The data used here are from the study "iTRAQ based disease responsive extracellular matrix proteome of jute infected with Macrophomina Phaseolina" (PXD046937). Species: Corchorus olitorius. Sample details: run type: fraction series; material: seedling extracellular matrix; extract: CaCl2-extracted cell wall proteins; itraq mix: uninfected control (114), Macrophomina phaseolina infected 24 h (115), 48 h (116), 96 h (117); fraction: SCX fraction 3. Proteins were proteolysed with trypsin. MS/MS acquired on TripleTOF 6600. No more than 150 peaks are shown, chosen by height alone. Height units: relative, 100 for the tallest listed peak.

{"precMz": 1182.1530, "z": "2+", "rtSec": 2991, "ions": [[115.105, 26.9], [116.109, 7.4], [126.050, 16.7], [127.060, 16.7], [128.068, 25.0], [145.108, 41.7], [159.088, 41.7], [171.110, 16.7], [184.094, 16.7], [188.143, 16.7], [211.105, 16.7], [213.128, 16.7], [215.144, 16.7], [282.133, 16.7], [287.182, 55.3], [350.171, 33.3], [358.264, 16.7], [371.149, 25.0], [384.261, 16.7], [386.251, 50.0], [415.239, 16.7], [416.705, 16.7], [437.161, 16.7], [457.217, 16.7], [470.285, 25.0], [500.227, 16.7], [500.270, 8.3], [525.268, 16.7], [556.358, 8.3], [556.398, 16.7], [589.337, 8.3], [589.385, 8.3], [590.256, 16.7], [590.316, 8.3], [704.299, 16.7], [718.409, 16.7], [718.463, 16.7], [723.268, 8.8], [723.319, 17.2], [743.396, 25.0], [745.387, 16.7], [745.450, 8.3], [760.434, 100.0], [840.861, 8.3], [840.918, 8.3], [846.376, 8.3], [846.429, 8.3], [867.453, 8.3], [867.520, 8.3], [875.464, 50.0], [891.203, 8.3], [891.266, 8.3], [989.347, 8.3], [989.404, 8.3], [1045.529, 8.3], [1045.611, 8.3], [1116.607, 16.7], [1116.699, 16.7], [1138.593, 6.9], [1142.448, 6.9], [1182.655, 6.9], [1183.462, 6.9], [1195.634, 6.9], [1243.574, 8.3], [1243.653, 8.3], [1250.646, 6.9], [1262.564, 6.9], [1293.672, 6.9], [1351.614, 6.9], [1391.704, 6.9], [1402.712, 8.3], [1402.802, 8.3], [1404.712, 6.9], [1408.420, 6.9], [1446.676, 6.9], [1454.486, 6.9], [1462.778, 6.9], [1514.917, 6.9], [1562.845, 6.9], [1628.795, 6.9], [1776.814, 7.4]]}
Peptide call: (+144.10)-AAVTPAFVAQFAGLN(+0.98)GLGLSSAR (confidence 0.50); anything else (confidence 0.50)
Measured neutral mass: 2362.291 Da
Fragment ions: 760.434 (y8), 287.182 (b2), 875.464 (y9), 386.251 (b3), 145.108 (whole tag), 115.105 (reporter ion), 743.396 (y8-NH3), 358.264 (a3), 1116.607 (y12), 590.316 (y6), 846.429 (y17-NH3²⁺), 116.109 (reporter ion), 1391.704 (y14), 1462.778 (y15)